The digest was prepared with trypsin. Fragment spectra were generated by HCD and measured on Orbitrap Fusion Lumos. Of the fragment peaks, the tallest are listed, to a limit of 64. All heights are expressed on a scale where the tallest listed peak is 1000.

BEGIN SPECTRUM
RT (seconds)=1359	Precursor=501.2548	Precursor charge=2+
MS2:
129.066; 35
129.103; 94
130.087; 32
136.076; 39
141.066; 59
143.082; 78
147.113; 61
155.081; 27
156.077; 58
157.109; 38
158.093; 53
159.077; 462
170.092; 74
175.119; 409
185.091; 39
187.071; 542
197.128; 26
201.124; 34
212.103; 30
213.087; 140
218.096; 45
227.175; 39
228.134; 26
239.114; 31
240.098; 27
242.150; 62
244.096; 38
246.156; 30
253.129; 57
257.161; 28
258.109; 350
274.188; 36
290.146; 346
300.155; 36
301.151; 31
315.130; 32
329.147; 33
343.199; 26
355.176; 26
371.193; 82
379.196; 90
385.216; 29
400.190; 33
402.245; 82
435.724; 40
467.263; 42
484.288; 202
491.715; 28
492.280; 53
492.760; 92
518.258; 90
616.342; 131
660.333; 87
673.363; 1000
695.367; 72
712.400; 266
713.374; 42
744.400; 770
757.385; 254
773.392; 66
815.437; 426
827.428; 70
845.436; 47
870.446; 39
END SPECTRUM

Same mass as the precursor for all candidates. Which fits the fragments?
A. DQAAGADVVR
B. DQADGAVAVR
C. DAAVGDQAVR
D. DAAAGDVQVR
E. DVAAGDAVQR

Option D: DAAAGDVQVR.

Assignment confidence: high
Marked peaks: 129.066 is internal-AG, 143.082 is internal-AA, 157.109 is y1-H2O, 158.093 is y1-NH3, 159.077 is a2, 175.119 is y1, 187.071 is b2, 228.134 is internal-VQ, 240.098 is b3-H2O, 257.161 is y2-NH3, 258.109 is b3, 274.188 is y2, 301.151 is a4, 315.130 is internal-AAGD, 329.147 is b4, 385.216 is y3-NH3, 402.245 is y3, 484.288 is y4-NH3, 616.342 is y5, 673.363 is y6, 744.400 is y7, 815.437 is y8